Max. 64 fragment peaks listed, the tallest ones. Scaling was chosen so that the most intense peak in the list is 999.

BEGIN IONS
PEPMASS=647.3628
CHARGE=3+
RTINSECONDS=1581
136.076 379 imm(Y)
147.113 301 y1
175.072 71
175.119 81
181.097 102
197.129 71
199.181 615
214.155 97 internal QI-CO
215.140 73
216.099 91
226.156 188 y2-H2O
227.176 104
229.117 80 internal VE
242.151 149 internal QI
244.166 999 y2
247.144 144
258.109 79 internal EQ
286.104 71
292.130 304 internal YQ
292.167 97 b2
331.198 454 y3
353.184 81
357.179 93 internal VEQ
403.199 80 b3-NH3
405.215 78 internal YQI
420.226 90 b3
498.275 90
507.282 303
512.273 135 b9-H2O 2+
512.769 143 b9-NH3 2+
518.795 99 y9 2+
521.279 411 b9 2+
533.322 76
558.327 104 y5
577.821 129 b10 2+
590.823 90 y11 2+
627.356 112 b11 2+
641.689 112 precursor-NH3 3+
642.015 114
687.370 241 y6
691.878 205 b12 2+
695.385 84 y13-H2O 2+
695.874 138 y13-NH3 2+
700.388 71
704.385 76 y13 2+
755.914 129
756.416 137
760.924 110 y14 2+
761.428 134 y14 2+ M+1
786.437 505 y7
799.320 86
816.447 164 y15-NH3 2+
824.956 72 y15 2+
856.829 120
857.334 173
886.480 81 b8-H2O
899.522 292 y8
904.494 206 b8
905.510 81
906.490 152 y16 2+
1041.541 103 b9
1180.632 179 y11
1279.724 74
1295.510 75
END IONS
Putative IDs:
1. KYQIQVGSHIVEQVSPK [near certain]
Formula: C87H142N24O26 | Calculated monoisotopic mass: 1939.0527 Da | Share of listed intensity explained: 71% | Backbone bonds with an ion: 13 of 16 | From protein: Vitellogenin A (VgA, A0A1L5LBJ0) | Protein positions: 1063-1079 | Neutral mass: 1939.067 Da | Residues whose order the peaks leave open: Q5-V6, G7-S8, Q13-V14

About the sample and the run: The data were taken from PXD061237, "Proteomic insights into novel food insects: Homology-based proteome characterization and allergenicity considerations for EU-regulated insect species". Recorded for this sample: material: dried whole insect powder. The peptides come from proteins digested with trypsin. Instrument of acquisition: Q Exactive HF.